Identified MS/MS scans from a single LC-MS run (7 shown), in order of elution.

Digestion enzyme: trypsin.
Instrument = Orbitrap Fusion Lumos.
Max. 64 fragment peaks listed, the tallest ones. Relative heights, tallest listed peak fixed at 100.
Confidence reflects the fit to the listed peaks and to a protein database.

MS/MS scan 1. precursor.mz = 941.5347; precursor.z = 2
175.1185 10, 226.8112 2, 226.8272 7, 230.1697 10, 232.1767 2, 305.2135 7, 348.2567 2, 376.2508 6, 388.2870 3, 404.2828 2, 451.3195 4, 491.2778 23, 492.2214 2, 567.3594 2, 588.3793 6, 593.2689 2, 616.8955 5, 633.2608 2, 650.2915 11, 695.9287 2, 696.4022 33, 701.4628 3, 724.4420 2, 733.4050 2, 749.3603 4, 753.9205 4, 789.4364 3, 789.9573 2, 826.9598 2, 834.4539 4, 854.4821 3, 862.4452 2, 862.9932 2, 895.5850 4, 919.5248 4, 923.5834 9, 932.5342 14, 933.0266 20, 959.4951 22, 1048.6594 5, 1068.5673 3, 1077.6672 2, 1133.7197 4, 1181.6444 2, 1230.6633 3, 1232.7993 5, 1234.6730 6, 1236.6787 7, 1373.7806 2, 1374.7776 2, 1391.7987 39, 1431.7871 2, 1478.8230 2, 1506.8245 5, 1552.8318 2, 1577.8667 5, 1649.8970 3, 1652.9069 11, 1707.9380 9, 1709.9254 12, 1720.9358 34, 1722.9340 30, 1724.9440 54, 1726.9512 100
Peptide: [TMTpro]-ADK[TMTpro]PLVGTGMER (99%)
Residues the ladder does not order: none
Labelled peaks:
ion	m/z
y1	175.1185
y4	492.2214
y5	593.2689
y6	650.2915
y7	749.3603
y8	862.4452
y9	959.4951
y10	1391.7987
y10++	696.4022
y11	1506.8245
y11++	753.9205
b1	376.2508
b2	491.2778
b3	923.5834
b5	1133.7197
b6++	616.8955
b8++	695.9287
b9++	724.4420
b10++	789.9573
b11++	854.4821
y6-NH3	633.2608
y10-H2O	1373.7806
y10-NH3	1374.7776
a1	348.2567
a3	895.5850
precursor-H2O++	932.5342
precursor-NH3++	933.0266
tag ion	305.2135
Probably mixed in: [TMTpro]-VAEETPHLIHK[TMTpro], 2+, precursor 941.56. Ions: y1 451.3195, y2 588.3793, y3 701.4628, b4 733.4050, b5 834.4539, y6 1048.6594, b7 1068.5673, b8 1181.6444, b10 1431.7871, y10 1478.8230

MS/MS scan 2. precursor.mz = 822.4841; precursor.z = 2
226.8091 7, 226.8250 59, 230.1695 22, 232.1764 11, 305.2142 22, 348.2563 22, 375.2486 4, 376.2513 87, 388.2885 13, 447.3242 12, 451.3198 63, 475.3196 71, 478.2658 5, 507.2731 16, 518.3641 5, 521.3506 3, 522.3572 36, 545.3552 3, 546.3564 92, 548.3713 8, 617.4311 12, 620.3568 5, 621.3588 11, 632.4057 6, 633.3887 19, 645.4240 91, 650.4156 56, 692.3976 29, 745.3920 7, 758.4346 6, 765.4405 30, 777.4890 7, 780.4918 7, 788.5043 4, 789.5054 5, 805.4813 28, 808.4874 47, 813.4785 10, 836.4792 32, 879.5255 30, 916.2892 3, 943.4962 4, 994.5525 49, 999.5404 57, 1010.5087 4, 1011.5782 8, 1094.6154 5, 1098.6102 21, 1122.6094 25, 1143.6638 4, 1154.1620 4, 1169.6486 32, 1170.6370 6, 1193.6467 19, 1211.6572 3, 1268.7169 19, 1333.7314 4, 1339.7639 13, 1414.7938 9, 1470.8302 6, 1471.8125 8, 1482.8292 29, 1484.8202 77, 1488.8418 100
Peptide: [TMTpro]-AVAVYADQAK[TMTpro] (99%)
Residues the ladder does not order: none
Labelled peaks:
ion	m/z
y1	451.3198
y2	522.3572
y3	650.4156
y4	765.4405
y5	836.4792
y6	999.5404
y7	1098.6102
y8	1169.6486
y9	1268.7169
b1	376.2513
b2	475.3196
b3	546.3564
b4	645.4240
b5	808.4874
b6	879.5255
b7	994.5525
b8	1122.6094
b9	1193.6467
y3-H2O	632.4057
y3-NH3	633.3887
a1	348.2563
a2	447.3242
a3	518.3641
a4	617.4311
a5	780.4918
a8	1094.6154
precursor-H2O++	813.4785
tag ion	305.2142

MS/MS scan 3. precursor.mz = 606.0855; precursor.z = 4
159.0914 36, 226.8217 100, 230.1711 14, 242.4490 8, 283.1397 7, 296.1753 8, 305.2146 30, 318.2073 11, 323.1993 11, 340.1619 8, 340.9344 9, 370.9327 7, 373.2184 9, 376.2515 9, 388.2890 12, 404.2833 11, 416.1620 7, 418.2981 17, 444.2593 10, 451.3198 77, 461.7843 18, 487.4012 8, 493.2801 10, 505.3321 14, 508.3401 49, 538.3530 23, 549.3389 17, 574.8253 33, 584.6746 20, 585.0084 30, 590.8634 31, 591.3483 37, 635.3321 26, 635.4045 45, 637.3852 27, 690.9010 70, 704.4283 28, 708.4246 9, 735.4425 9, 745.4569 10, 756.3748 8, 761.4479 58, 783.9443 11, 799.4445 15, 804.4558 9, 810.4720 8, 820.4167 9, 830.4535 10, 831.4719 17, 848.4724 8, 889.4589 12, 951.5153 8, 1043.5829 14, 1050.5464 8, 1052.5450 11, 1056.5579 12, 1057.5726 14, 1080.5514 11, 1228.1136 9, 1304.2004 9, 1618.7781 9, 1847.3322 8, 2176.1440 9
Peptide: [TMTpro]-TQGLGPANPIASNSTAEGK[TMTpro] (90%)
Residues the ladder does not order: T1-G3, P6-N8, P9-T15
Labelled peaks:
ion	m/z
y1	451.3198
y2	508.3401
y3	637.3852
y4	708.4246
b3	591.3483
b4	704.4283
b5	761.4479
b8	1043.5829
y8-NH3	1080.5514
int(PAN)	283.1397
int(GPAN)	340.1619
int(PANPI)	493.2801
tag ion	305.2146

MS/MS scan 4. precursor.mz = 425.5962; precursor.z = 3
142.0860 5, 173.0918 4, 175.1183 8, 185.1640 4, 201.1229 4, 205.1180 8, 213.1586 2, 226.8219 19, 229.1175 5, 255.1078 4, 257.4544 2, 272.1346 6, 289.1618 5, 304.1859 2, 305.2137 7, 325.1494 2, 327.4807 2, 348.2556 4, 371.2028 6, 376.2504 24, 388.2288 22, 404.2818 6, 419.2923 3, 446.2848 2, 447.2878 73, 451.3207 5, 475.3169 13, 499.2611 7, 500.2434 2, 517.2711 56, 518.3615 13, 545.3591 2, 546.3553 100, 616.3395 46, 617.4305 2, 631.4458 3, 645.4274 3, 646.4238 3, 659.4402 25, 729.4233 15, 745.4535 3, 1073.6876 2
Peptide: [TMTpro]-AAVLVEVNR (99%)
Residues the ladder does not order: none
Labelled peaks:
ion	m/z
y1	175.1183
y2	289.1618
y3	388.2288
y4	517.2711
y5	616.3395
y6	729.4233
b1	376.2504
b2	447.2878
b3	546.3553
b4	659.4402
y2-NH3	272.1346
y3-NH3	371.2028
y4-H2O	499.2611
y4-NH3	500.2434
a1	348.2556
a2	419.2923
a3	518.3615
a4	631.4458
int(VL-CO)	185.1640
int(VE-CO)	201.1229
int(VL)	213.1586
int(VE)	229.1175
tag ion	305.2137

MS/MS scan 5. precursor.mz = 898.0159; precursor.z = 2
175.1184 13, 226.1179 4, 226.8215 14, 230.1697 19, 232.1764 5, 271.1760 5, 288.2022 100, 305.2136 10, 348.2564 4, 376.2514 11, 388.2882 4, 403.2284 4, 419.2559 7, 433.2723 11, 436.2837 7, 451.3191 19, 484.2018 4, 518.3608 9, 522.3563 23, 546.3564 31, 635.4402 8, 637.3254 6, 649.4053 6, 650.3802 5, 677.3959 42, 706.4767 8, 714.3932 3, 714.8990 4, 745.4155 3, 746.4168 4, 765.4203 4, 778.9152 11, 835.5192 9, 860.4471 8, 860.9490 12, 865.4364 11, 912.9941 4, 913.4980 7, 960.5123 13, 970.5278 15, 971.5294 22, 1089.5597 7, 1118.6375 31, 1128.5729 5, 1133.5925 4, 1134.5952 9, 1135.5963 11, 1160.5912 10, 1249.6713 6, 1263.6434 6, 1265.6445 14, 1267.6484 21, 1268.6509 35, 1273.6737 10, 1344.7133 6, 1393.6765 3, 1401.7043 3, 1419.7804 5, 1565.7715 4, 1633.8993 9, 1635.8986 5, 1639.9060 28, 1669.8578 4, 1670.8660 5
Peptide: [TMTpro]-AGLMPADEAIAK[TMTpro] (99%)
Residues the ladder does not order: P5-D7
Labelled peaks:
ion	m/z
y1	451.3191
y2	522.3563
y3	635.4402
y4	706.4767
y5	835.5192
y8	1118.6375
y9	1249.6713
y11	1419.7804
b1	376.2514
b2	433.2723
b3	546.3564
b4	677.3959
b7	960.5123
b8	1089.5597
b9	1160.5912
b10	1273.6737
b11	1344.7133
a1	348.2564
a3	518.3608
a4	649.4053
int(PADEA)	484.2018
tag ion	305.2136

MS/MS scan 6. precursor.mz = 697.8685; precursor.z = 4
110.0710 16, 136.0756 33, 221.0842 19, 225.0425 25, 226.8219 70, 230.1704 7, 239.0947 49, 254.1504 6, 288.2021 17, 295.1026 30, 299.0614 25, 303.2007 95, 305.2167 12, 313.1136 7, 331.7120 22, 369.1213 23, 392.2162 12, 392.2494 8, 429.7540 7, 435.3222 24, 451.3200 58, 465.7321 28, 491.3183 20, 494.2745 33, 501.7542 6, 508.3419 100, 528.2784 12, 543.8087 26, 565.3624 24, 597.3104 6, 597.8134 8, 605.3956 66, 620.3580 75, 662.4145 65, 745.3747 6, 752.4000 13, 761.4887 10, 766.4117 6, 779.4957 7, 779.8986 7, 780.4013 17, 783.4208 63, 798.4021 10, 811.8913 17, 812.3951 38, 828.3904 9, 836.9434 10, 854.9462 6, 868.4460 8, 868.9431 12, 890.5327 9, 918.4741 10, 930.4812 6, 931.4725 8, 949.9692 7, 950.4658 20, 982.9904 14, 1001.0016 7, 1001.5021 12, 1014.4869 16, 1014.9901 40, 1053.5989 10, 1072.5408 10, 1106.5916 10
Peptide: [TMTpro]-SVEYM[Oxidation]AAQGVEHLYEVGPGK[TMTpro] (99%)
Residues the ladder does not order: M5-A6, Q8-G9, V10-H12
Labelled peaks:
ion	m/z
y1	451.3200
y2	508.3419
y3	605.3956
y3++	303.2007
y4	662.4145
y4++	331.7120
y5	761.4887
y6	890.5327
y7	1053.5989
y11++	766.4117
b1	392.2494
b2	491.3183
b3	620.3580
b4	783.4208
b6	1001.5021
b7	1072.5408
b12++	811.8913
b13++	868.4460
b14++	949.9692
b15++	1014.4869
int(VGP)	254.1504
imm. H	110.0710
imm. Y	136.0756
tag ion	305.2167
b13++ isotope	868.9431

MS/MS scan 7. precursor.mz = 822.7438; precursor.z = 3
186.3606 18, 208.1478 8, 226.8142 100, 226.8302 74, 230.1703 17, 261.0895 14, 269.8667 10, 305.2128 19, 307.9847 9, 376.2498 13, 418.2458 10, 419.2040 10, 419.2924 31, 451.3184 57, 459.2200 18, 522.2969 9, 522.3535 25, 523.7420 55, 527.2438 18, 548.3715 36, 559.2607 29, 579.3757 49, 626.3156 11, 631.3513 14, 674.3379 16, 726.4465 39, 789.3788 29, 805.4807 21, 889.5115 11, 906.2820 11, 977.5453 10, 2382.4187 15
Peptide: [TMTpro]-SM[Oxidation]SYQEAMELSYFGAK[TMTpro] (90%)
Residues the ladder does not order: S1-S3, Q5-S11
Labelled peaks:
ion	m/z
y1	451.3184
y2	522.3535
y3	579.3757
y4	726.4465
y5	889.5115
b3	626.3156
b4	789.3788
tag ion	305.2128